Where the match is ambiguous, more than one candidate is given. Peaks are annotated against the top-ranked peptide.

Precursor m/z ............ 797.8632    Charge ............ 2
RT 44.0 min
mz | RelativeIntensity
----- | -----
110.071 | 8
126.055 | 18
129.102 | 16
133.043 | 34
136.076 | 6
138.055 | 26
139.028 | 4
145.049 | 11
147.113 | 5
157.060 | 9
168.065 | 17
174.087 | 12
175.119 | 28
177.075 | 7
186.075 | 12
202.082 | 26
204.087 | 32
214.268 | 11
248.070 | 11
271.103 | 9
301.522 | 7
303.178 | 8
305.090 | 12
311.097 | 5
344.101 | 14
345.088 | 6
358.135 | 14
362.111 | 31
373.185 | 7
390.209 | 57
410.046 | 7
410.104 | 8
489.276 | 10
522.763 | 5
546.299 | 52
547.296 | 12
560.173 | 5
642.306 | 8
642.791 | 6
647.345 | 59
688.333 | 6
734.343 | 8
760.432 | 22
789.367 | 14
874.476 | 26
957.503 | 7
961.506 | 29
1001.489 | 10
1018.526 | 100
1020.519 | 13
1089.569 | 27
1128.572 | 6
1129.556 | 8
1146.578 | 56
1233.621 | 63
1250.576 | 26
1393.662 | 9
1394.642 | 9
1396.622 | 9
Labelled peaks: 175.119 y1 +R, 303.178 y2 +Q, 390.209 y3 +S, 489.276 y4 +V, 546.299 y5 +G, 647.345 y6 +T, 760.432 y7 +L, 874.476 y8 +N, 961.506 y9 +S, 1018.526 y10 +G, 1089.569 y11 +A, 1146.578 y12 +G, 1233.621 y13 +S, 1393.662 y14 +C[+57.0215], 202.082 b2 +NS, 362.111 b3 +C[+57.0215], 373.185 y3-17, 1001.489 y10-17, 1128.572 y12-18, 1129.556 y12-17, 688.333 y14-18^2, 344.101 b3-18, 345.088 b3-17, 560.173 b6-17, 174.087 a2, 248.070 internal SC[+57.0215], 305.090 internal C[+57.0215]SG, 133.043 imm(C(cam))
Proposed peptide: NSC[+57.0215]SGAGSNLTGVSQR
ID confidence: firm
Alternative assignments: none in contention
PTMs: carbamidomethylation on C3; Chemical formula: C60H103N23O26S; Precursor error: -2.9 ppm; Backbone bonds with an ion: 14 of 15; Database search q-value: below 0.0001; Neutral mass: 1593.712 Da

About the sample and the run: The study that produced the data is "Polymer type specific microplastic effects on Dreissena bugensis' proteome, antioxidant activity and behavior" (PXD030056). Sampled organism(s): Dreissena rostriformis bugensis. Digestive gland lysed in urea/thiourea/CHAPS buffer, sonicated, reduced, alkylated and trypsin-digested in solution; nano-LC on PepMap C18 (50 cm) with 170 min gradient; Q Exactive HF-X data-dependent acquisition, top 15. Conditions of this sample: material: digestive gland. The protease used was trypsin. Data were collected on Q Exactive HF-X.